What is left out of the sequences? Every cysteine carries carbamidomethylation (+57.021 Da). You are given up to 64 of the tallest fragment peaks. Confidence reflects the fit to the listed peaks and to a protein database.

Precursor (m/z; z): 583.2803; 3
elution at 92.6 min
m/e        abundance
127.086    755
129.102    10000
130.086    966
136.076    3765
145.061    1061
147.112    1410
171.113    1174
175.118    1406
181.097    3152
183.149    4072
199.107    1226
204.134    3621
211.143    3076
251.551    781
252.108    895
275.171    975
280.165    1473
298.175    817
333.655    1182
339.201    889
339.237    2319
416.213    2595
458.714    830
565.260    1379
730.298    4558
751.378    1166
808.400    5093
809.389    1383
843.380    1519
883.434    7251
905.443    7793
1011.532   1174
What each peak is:
129.102	y1-H2O+
905.443	y9+
808.400	y8+
730.298	b7+
183.149	internal-LP-CO
136.076	Imm-Y
204.134	y2+
211.143	internal-LP
843.380	b8+
147.112	y1+
565.260	b6-H2O+
751.378	y7+
275.171	y3+
130.086	y1-NH3+
252.108	b3+
Suggested sequence: GGHMSLM[Oxidation]LPGYNQAAGK (80%); else GGHM[Oxidation]SLMLPGYNQAAGK (20%)
The peaks do not settle the modification site.
Source protein: WD repeat-containing protein 7 (Wdr7, Q920I9)
Residues: 841-857
Organism: Mus musculus
Neutral mass: 1746.819 Da

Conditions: Sample origin: Mus musculus. The protease used was trypsin. Measured on Q Exactive Plus.